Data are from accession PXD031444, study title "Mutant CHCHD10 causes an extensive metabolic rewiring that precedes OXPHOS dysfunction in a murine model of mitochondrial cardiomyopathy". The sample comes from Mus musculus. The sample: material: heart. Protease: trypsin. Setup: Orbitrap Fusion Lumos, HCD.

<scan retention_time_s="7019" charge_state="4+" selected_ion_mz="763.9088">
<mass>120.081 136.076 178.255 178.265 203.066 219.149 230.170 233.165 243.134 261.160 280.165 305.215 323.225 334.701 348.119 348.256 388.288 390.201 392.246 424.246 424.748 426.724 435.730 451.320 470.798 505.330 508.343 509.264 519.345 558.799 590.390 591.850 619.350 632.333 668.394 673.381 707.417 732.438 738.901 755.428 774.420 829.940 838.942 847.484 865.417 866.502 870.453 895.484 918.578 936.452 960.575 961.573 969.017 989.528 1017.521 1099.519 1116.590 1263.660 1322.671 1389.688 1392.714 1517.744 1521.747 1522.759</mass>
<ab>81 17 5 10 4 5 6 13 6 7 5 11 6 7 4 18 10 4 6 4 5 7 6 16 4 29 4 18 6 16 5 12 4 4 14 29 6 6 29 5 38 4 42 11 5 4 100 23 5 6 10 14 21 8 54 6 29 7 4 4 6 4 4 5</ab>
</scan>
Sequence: [+304.2071]-SIYSDFVFLEAMYNQGYIRK[+304.2071] [confident]
Calculated monoisotopic mass: 3051.6025 Da
Precursor error: +1.2 ppm
Explained intensity: 72%
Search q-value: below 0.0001
Protein match: NADH dehydrogenase [ubiquinone] 1 alpha subcomplex subunit 10, mitochondrial (Ndufa10, Q99LC3)
Location: 162-181
Taxon: Mus musculus
Precursor neutral mass: 3051.606 Da
Residues whose order the peaks leave open: N14-Q15, G16-R19
What each peak is: 120.081 = imm. F | 136.076 = imm. Y | 203.066 = int. SD | 233.165 = int. FL-28 | 243.134 = int. LE | 261.160 = int. FL | 305.215 = cleaved tag | 390.201 = int. FLE | 392.246 = b1 | 451.320 = y1 | 470.798 = y5^2 | 505.330 = b2 | 590.390 = y2-17 | 591.850 = y7^2 | 668.394 = b3 | 673.381 = y8^2 | 738.901 = y9^2 | 755.428 = b4 | 774.420 = y10^2 | 829.940 = y11-18^2 | 838.942 = y11^2 | 870.453 = b5 | 895.484 = y12^2 | 969.017 = y13^2 | 989.528 = a6 | 1017.521 = b6 | 1116.590 = b7 | 1263.660 = b8 | 1322.671 = y19-17^2